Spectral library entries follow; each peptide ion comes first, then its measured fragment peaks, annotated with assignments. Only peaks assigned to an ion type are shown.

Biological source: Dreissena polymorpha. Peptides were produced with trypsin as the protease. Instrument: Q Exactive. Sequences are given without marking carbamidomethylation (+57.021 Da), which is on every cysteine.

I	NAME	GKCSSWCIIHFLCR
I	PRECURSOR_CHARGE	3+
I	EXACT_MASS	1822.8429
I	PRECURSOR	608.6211
133.043 20 Imm-C(cam)
159.091 36 Imm-W
169.097 23 b2-NH3+
175.119 59 y1+
186.124 42 b2+
317.090 19 int(CSS-H2O)
335.100 17 int(CSS)
335.149 17 y2+
346.154 8 b3+
366.684 26 y5++
448.234 26 y3+
559.780 8 y8++
595.302 70 y4+
732.356 100 y5+
739.849 16 y11++
845.450 69 y6+
958.531 39 y7+
1118.557 53 y8+
//
Certainty: 99%

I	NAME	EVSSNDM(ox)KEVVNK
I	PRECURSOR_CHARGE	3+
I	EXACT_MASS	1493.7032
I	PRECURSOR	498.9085
129.102 100 y1-H2O+
130.086 20 y1-NH3+
147.113 34 y1+
201.123 64 a2+
211.108 18 b2-H2O+
244.129 15 y2-NH3+
261.156 56 y2+
298.140 6 b3-H2O+
317.108 4 int(SND)
360.222 21 y3+
404.141 7 int(SSND)
432.239 4 y7++
459.292 13 y4+
514.770 7 y9-CH4SO++
546.762 5 y9++
558.288 7 y10-CH4SO++
588.333 13 y5+
590.289 4 y10++
601.807 22 y11-CH4SO++
633.806 7 y11++
716.433 6 y6+
863.457 4 y7+
907.379 6 b8+
//
Certainty: 99%

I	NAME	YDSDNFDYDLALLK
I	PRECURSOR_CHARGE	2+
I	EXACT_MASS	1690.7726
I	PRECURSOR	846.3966
120.081 14 Imm-F
129.102 35 y1-H2O+
130.086 11 y1-NH3+
136.076 100 Imm-Y
147.113 22 y1+
157.134 11 int(LA-CO)
185.128 23 int(LA)
203.066 10 int(DS)
230.076 5 int(DN)
242.187 7 y2-H2O+
251.102 28 a2+
260.196 18 y2+
279.097 35 b2+
298.211 4 int(LAL)
317.111 6 int(SDN)
348.118 3 b3-H2O+
366.131 3 b3+
373.280 18 y3+
444.317 17 y4+
463.148 3 b4-H2O+
463.216 6 int(YDLA)
481.157 9 b4+
557.401 18 y5+
672.426 12 y6+
835.493 24 y7+
950.519 36 y8+
1097.588 18 y9+
1211.631 10 y10+
1326.650 7 y11+
1413.683 10 y12+
//
Certainty: 99%

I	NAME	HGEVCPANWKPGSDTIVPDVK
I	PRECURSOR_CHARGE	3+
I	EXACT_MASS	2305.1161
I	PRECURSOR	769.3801
159.092 66 Imm-W
195.088 35 b2+
213.087 38 int(PD)
228.170 7 y2-H2O+
246.181 88 y2+
283.140 44 int(PAN)
306.120 18 b3-H2O+
312.155 30 int(VPD)
315.181 17 int(WK)
324.129 30 b3+
357.140 35 int(PGSD)
423.202 32 b4+
458.190 14 int(PGSDT)
458.260 100 y4+
555.235 7 a5+
557.332 14 y5+
571.272 31 int(PGSDTI)
583.227 66 b5+
751.317 26 b7+
771.456 7 y7+
865.362 60 b8+
1023.441 26 a9+
1030.538 7 y10+
1051.440 50 b9+
1127.596 97 y11+
1162.521 23 b10-NH3+
//
Certainty: 99%

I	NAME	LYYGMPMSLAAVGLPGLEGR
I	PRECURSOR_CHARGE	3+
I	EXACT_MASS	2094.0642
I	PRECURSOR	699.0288
155.082 5 int(PG)
157.133 4 int(LA-CO)
158.092 5 y1-NH3+
175.119 24 y1+
185.129 7 int(LA)
201.124 7 int(SL)
211.144 5 int(LP)
221.089 5 int(YG)
228.133 8 int(AVG)
232.140 14 y2+
249.160 31 a2+
277.154 15 b2+
298.121 5 int(PMS-H2O)
314.673 23 y6++
316.131 5 int(PMS)
440.216 8 b3+
474.268 4 y4+
531.286 15 y5+
628.344 100 y6+
798.436 66 y8+
897.510 18 y9+
925.391 5 b8-H2O+
968.544 19 y10+
1039.585 5 y11+
//
Certainty: 99%